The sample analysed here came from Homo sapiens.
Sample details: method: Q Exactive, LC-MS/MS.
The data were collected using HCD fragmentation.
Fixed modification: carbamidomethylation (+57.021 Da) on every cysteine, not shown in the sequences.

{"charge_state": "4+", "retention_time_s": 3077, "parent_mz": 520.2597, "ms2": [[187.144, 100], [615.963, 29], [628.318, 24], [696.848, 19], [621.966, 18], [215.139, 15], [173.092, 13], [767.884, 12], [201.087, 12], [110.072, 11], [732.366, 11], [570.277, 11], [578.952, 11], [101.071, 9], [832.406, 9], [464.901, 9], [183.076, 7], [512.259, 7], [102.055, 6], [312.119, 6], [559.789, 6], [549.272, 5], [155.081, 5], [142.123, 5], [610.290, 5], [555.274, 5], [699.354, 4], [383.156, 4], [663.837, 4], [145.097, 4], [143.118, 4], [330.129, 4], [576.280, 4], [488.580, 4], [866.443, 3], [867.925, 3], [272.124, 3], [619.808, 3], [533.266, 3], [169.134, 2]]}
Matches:
1) TIEAEAAHGTVTRHYREH | 90%
Modified residues: none | Theoretical neutral mass: 2077.0089 Da | Precursor mass error: +0.4 ppm | Protein match: Isocitrate dehydrogenase [NADP], mitochondrial (IDH2, P48735) | Taxon: Homo sapiens
Explained peaks: imm E at 102.055 | imm H at 110.072 | int EA-28 at 173.092 | int EA-18 at 183.076 | a2 at 187.144 | int EA at 201.087 | b2 at 215.139 | int AEA at 272.124 | int EAE-18 at 312.119 | int EAE at 330.129 | y11^3+ at 464.901 | y12^3+ at 488.580 | y13^3+ at 512.259 | y14^3+ at 555.274 | y15^3+ at 578.952 | y10-17^2+ at 619.808 | y16^3+ at 621.966 | y10^2+ at 628.318 | y11^2+ at 696.848 | y12^2+ at 732.366 | y13^2+ at 767.884 | y14^2+ at 832.406 | y15^2+ at 867.925